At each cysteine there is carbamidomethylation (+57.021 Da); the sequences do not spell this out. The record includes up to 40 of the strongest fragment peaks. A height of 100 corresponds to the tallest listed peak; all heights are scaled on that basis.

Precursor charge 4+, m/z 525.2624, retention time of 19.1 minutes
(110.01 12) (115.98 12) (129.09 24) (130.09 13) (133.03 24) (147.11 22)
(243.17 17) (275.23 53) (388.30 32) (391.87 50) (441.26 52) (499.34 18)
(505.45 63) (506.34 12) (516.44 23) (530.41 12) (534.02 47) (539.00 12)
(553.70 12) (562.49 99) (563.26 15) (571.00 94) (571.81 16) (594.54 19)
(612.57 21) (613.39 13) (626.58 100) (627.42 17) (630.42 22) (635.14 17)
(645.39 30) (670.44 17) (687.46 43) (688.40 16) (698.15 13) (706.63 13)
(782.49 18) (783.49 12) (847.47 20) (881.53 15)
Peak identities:
147.11 y1
275.23 y3
388.30 y4
516.44 y5
630.42 y6
687.46 y7
847.47 y8
645.39 b5
782.49 b6
391.87 b6++
881.53 b7
441.26 b7++
505.45 b8++
534.02 b9++
562.49 b10++
626.58 b11++
706.63 b12++
571.00 b15+++
499.34 y5-NH3
670.44 y7-NH3
688.40 y7 isotope
783.49 b6 isotope
Best match: M[+15.9949]REIVHVQGGQCGNQIGAK (confidence 99%)
Modifications: oxidation on M1 | Elemental formula: C85H144N30O28S2 | Mass error: -0.1 ppm | Share of listed intensity explained: 75% | Cleavages seen: 13 of 18 | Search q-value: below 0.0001 | Source protein: Tubulin beta chain (P10878) | Protein positions: 1-19 | Organism: Toxoplasma gondii | Precursor neutral mass: 2097.020 Da | Order not shown by the fragments: M1-V5, G17-A18

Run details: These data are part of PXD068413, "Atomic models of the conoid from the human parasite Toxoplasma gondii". Sample: Toxoplasma gondii. Isolated conoid preparation run on 12% Bis-Tris SDS-PAGE, lanes cut into three sections and pooled, in-gel trypsin digestion; 2 h gradient on C18 CSH nanocolumn, Orbitrap Eclipse OT-IT-HCD. Digestion was done with trypsin. Instrument | Orbitrap Eclipse. Fragment masses are of low resolution, good to about 0.5 m/z.